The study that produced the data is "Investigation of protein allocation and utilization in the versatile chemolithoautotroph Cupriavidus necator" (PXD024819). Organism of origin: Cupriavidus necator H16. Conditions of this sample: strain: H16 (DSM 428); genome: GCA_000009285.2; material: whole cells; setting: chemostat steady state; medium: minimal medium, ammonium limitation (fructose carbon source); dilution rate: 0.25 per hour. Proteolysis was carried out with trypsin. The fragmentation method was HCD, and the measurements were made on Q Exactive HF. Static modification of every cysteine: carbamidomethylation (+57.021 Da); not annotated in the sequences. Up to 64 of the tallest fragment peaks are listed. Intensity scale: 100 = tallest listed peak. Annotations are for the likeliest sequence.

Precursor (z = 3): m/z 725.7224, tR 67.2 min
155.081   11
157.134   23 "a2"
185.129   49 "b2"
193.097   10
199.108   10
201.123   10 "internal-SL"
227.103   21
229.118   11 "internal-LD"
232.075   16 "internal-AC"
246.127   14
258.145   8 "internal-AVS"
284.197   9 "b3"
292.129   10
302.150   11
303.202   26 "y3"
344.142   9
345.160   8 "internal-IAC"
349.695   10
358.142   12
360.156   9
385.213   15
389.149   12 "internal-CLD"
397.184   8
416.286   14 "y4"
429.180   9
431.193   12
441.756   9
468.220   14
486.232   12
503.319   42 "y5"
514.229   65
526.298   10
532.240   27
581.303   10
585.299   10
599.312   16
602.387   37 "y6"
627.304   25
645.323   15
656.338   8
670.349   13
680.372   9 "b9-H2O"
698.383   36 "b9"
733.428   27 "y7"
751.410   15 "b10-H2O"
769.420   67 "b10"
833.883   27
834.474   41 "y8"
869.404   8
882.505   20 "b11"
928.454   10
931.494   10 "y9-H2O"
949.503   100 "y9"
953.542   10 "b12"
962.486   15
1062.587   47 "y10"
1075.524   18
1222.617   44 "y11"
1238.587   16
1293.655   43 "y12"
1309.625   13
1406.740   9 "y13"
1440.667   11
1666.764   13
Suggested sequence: LAVSGAGAAAIACLDTMVSLGVK
Estimated confidence: 99%
Modified residues: only the fixed ones; Formula: C93H163N25O30S2; Intensity explained: 58%; Neutral mass: 2174.145 Da